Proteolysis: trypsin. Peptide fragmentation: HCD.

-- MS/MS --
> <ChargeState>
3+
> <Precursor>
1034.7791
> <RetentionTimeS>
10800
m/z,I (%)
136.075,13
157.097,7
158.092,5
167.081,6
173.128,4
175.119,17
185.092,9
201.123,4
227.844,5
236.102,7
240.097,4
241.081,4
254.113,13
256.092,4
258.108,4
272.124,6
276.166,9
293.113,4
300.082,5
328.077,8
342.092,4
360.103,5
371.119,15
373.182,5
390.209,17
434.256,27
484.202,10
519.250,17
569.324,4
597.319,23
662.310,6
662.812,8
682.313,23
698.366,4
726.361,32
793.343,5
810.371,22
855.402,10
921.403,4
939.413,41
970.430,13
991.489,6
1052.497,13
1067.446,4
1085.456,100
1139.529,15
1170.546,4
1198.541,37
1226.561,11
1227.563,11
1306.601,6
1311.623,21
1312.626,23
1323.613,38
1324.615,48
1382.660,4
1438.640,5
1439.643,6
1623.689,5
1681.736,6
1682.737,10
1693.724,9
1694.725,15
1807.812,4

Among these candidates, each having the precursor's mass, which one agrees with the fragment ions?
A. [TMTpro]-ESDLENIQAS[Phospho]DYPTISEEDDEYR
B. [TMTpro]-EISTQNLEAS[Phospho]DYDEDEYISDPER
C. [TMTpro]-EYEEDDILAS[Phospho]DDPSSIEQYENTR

Best fit: C

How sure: confident, 99%
Marked peaks: 175.119 [y(1)], 276.166 [y(2)], 390.209 [y(3)], 519.250 [y(4)], 682.313 [y(5)], 810.371 [y(6)], 939.413 [y(7)], 1052.497 [y(8)], 1139.529 [y(9)], 1226.561 [y(10)], 1323.613 [y(11)], 662.310 [y(11)^2], 1438.640 [y(12)], 434.256 [b(1)], 597.319 [b(2)], 726.361 [b(3)], 855.402 [b(4)], 970.430 [b(5)], 1085.456 [b(6)], 1198.541 [b(7)], 1311.623 [b(8)], 1382.660 [b(9)], 158.092 [y(1)-17], 373.182 [y(3)-17], 793.343 [y(6)-17], 921.403 [y(7)-18], 1693.724 [y(15)-98], 1067.446 [b(6)-18], 1681.736 [b(12)-98], 569.324 [a(2)], 698.366 [a(3)], 1170.546 [a(7)], 157.097 [internal-PS-28], 167.081 [internal-PS-18], 173.128 [internal-SI-28], 185.092 [internal-PS], 201.123 [internal-SI], 240.097 [internal-EQ-18], 254.113 [internal-PSS-18], 258.108 [internal-EQ], 272.124 [internal-PSS], 293.113 [internal-YE], 342.092 [internal-EDD-18], 360.103 [internal-EDD], 136.075 [immonium Y], 662.812 [y(11)^2+i], 1227.563 [y(10)+i], 1312.626 [b(8)+i], 1324.615 [y(11)+i], 1439.643 [y(12)+i], 1682.737 [b(12)-98+i], 1694.725 [y(15)-98+i]